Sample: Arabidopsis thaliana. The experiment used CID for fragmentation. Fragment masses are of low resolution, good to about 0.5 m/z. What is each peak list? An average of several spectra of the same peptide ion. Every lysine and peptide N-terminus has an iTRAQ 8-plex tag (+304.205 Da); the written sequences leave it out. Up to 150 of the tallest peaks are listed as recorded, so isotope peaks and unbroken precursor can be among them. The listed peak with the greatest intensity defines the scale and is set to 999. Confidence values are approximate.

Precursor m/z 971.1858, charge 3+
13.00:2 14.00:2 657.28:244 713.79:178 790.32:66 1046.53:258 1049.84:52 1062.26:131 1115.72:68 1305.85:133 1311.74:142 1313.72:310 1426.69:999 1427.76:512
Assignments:
1046.53 → y8
1313.72 → b8
657.28 → b8²⁺
1426.69 → b9
713.79 → b9²⁺
1062.26 → b15²⁺
1427.76 → b9+i
Best match: ETLEIFEFLPQTIQEQLMLER, probability 0.60